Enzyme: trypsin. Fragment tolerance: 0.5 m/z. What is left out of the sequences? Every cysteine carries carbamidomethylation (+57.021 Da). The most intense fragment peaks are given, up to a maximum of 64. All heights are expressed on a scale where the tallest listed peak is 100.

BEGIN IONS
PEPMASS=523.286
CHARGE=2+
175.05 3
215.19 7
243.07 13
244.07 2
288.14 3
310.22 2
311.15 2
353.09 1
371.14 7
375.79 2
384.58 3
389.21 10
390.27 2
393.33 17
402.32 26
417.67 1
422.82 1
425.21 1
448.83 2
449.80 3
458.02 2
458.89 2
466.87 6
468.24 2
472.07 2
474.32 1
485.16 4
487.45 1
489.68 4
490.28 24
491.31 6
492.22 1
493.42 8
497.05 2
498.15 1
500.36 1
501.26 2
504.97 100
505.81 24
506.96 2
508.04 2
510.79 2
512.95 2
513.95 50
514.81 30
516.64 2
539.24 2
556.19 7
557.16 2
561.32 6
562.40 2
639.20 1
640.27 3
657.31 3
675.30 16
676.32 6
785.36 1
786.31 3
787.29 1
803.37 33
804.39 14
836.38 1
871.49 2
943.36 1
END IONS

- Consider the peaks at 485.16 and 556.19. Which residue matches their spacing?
  Gap 71.03: alanine (A), residue mass 71.04.

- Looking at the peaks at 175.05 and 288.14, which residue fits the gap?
  The spacing of 113.09 matches leucine or isoleucine (L/I), whose residue mass is 113.08.

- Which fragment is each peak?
  175.05 y1 +R | 288.14 y2 +I | 389.21 y3 +T | 490.28 y4 +T | 561.32 y5 +A | 675.30 y6 +N | 803.37 y7 +Q | 402.32 y7^2 | 466.87 y8^2 +E | 243.07 b2 +LE | 485.16 b4 +QN | 556.19 b5 +A | 786.31 y7-17 | 393.33 y7-18^2 | 640.27 b6-17 | 215.19 a2 | 513.95 precursor-18^2 | 390.27 y3 M+1 | 491.31 y4 M+1 | 557.16 b5 M+1 | 562.40 y5 M+1 | 676.32 y6 M+1 | 787.29 y7-17 M+1 | 804.39 y7 M+1

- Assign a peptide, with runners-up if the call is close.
  LEQNATTIR
Confidence: confident

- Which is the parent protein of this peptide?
  Uncharacterized protein (CHLRE_06g255100v5, A0A2K3DMB8), residues 661 to 669.

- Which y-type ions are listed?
  y1, y2, y3, y4, y5, y6, y7 and y8.